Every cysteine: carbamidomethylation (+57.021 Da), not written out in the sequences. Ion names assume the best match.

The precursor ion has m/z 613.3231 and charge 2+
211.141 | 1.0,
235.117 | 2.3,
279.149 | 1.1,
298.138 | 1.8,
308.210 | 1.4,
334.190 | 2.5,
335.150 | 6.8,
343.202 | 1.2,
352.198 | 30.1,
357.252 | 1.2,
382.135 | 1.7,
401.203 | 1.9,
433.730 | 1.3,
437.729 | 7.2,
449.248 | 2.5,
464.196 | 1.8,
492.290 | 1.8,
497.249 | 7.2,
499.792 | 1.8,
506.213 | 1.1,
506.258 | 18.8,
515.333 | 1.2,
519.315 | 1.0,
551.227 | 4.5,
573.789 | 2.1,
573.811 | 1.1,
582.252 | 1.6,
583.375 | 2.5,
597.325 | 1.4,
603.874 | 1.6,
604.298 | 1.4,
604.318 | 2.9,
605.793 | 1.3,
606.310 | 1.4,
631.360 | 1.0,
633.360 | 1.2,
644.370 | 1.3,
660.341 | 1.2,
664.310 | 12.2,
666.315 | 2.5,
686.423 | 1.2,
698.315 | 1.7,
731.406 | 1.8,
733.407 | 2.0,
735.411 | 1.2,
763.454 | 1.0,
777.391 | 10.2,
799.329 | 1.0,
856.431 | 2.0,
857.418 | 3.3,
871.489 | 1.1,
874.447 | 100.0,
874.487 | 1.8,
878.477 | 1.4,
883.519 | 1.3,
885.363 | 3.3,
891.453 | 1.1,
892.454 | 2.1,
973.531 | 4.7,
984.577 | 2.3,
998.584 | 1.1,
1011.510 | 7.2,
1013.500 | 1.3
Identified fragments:
y2 +CR 335.150
y3 +E 464.196
y4 +S 551.227
y5 +I 664.310
y6 +I 777.391
y7 +P 874.447
y7++ 437.729
y8 +H 1011.510
y8++ 506.258
b3 +TLH 352.198
b4 +P 449.248
y7-H2O 856.431
y7-NH3 857.418
y8-H2O++ 497.249
b3-H2O 334.190
parent-H2O++ 604.318
Candidate: TLHPIISECR - 99%
Calculated mass: 1224.6285 Da; Mass error: +2.6 ppm; Share of listed intensity explained: 74%; Termini: one end was not made by the enzyme; Order not fixed by the main ion series: T1-L2, C9-R10

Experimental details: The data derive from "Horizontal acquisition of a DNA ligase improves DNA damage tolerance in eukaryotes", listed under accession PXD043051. The biological source of the sample is Adineta vaga. Experimental condition: material: whole animal soluble protein extract. enzyme=trypsin. The data come from timsTOF Pro.